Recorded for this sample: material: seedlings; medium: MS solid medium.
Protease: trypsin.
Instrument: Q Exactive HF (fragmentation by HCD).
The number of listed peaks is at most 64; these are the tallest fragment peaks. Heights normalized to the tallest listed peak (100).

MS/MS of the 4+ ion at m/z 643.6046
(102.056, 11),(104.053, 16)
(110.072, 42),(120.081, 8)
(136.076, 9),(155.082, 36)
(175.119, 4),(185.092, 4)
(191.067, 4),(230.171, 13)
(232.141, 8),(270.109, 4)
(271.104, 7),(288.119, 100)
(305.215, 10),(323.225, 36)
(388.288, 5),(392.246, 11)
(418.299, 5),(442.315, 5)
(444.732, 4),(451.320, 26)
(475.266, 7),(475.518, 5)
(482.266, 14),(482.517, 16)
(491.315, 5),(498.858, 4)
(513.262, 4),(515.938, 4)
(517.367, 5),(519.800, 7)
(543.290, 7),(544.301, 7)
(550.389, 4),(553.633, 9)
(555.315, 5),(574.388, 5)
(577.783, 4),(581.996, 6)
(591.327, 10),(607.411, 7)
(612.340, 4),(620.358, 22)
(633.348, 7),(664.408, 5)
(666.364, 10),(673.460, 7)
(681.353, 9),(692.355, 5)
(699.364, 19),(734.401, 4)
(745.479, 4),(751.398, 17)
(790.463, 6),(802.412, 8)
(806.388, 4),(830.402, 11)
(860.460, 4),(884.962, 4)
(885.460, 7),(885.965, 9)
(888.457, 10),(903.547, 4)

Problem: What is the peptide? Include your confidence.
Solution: [TMTpro]-SYGSMLDGESDELK[TMTpro]K[TMTpro] (90%)

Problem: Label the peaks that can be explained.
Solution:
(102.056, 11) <Imm-E>,(104.053, 16) <Imm-M>
(110.072, 42) <unassigned>,(120.081, 8) <unassigned>
(136.076, 9) <Imm-Y>,(155.082, 36) <unassigned>
(175.119, 4) <unassigned>,(185.092, 4) <unassigned>
(191.067, 4) <unassigned>,(230.171, 13) <unassigned>
(232.141, 8) <unassigned>,(270.109, 4) <unassigned>
(271.104, 7) <unassigned>,(288.119, 100) <unassigned>
(305.215, 10) <tag ion>,(323.225, 36) <unassigned>
(388.288, 5) <unassigned>,(392.246, 11) <b1>
(418.299, 5) <unassigned>,(442.315, 5) <y2^2>
(444.732, 4) <unassigned>,(451.320, 26) <y1>
(475.266, 7) <unassigned>,(475.518, 5) <unassigned>
(482.266, 14) <unassigned>,(482.517, 16) <unassigned>
(491.315, 5) <unassigned>,(498.858, 4) <y3^2>
(513.262, 4) <unassigned>,(515.938, 4) <unassigned>
(517.367, 5) <unassigned>,(519.800, 7) <unassigned>
(543.290, 7) <unassigned>,(544.301, 7) <unassigned>
(550.389, 4) <unassigned>,(553.633, 9) <unassigned>
(555.315, 5) <b2>,(574.388, 5) <unassigned>
(577.783, 4) <unassigned>,(581.996, 6) <unassigned>
(591.327, 10) <unassigned>,(607.411, 7) <unassigned>
(612.340, 4) <unassigned>,(620.358, 22) <unassigned>
(633.348, 7) <unassigned>,(664.408, 5) <y6^2>
(666.364, 10) <unassigned>,(673.460, 7) <unassigned>
(681.353, 9) <b4-H2O>,(692.355, 5) <unassigned>
(699.364, 19) <b4>,(734.401, 4) <unassigned>
(745.479, 4) <unassigned>,(751.398, 17) <unassigned>
(790.463, 6) <unassigned>,(802.412, 8) <a5>
(806.388, 4) <unassigned>,(830.402, 11) <b5>
(860.460, 4) <unassigned>,(884.962, 4) <unassigned>
(885.460, 7) <unassigned>,(885.965, 9) <unassigned>
(888.457, 10) <unassigned>,(903.547, 4) <unassigned>